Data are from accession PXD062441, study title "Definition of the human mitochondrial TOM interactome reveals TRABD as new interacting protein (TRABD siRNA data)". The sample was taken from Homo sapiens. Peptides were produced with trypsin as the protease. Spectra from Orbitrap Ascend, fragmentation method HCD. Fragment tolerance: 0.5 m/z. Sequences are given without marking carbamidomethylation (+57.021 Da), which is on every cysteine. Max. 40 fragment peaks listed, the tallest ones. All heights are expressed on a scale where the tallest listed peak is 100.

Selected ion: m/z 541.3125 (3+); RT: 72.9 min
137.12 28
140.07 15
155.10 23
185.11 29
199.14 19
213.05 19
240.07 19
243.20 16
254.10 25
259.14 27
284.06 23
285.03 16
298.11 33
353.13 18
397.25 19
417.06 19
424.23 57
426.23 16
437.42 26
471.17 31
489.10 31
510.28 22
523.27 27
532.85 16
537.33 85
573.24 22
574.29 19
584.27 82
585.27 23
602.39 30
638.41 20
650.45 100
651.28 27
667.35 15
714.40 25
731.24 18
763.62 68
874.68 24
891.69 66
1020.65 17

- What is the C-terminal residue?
  Lysine (K).

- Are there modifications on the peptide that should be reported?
  Reportable modification: yes; a heavy SILAC label on K15.

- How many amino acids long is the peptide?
  It contains 15 residues.

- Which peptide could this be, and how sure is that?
  ETSGNLEQLLLAVVK[+8.0142], 0.99

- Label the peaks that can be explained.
  - y1-H2O+, 137.12
- y1+, 155.10
- b2-H2O+ or y4++, 213.05
- y2+, 254.10
- y3+, 353.13
- y4+, 424.23
- b5-H2O+, 471.17
- b5+, 489.10
- y5+, 537.33
- b6-H2O+, 584.27
- b6+, 602.39
- y6+, 650.45
- y6+ isotope, 651.28
- b7+, 731.24
- y7+, 763.62
- y8+, 891.69
- y9+, 1020.65

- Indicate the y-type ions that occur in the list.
  y1, y2, y3, y4, y5, y6, y7, y8 and y9.